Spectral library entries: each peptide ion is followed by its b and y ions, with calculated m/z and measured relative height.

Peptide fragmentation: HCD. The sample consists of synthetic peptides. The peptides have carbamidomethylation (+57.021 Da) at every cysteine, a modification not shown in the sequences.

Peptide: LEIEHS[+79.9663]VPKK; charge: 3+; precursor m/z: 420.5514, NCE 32
147.113 999 y1
243.134 829 b2
275.208 270 y2
372.261 879 y3
388.197 310 y6²⁺
452.718 80 y7²⁺
471.329 120 y4
509.260 190 y8²⁺
573.781 60 y9²⁺
638.327 60 y5

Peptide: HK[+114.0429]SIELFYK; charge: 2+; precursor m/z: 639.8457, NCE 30
147.113 649 y1
310.176 979 y2
380.204 599 b2
411.727 140 b6²⁺
457.245 320 y3
467.236 90 b3
485.261 130 b7²⁺
566.793 60 b8²⁺
570.329 180 y4
571.316 170 y8²⁺
580.320 70 b4
699.371 120 y5
709.363 310 b5
812.455 80 y6
822.447 569 b6
899.487 779 y7
969.515 999 b7
1132.579 300 b8
1141.625 440 y8

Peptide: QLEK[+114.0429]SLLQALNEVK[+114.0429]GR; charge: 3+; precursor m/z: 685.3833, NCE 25
175.119 170 y1
232.140 230 y2
242.150 220 b2
371.193 80 b3
408.720 140 y6²⁺
463.769 50 b7²⁺
465.262 220 y7²⁺
474.278 470 y3
500.780 130 y8²⁺
527.798 90 b8²⁺
563.317 250 b9²⁺
564.810 110 y9²⁺
573.347 330 y4
619.859 80 b10²⁺
621.352 110 y10²⁺
702.389 370 y5
741.402 80 b12²⁺
813.446 90 b6
816.432 999 y6
907.000 250 y14²⁺
926.531 180 b7
929.516 380 y7
963.542 60 y15²⁺
1000.553 360 y8
1128.612 160 y9